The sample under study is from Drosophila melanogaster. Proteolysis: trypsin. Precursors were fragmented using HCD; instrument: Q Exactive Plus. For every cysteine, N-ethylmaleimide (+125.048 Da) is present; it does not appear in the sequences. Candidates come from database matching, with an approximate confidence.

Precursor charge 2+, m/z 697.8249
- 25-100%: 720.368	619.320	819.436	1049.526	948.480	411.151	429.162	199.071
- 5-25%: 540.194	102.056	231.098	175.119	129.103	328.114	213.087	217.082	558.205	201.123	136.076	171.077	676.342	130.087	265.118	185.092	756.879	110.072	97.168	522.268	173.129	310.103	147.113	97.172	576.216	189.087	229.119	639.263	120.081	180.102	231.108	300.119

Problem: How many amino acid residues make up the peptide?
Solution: 12 residues.

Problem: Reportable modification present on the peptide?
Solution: No, nothing to report.

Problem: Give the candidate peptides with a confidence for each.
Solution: ESETEVTPAFER
Probability: 99%

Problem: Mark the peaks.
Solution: 720.368 y6 | 619.320 y5 | 819.436 y7 | 1049.526 y9 | 948.480 y8 | 429.162 b4-H2O | 199.071 b2-H2O | 102.056 a1 | 231.098 internal-ET | 175.119 y1 | 328.114 b3-H2O | 213.087 internal-ET-H2O | 217.082 b2 | 558.205 b5-H2O | 201.123 internal-VT | 522.268 y4 | 173.129 internal-VT-CO | 576.216 b5 | 189.087 a2 | 229.119 internal-EV | 120.081 immonium F

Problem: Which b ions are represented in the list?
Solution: b2 and b5.

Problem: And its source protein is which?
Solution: Protein DOP1 homolog (CG15099, A1ZBE8), residues 1135 to 1146 (other genes whose proteins hold it: 1).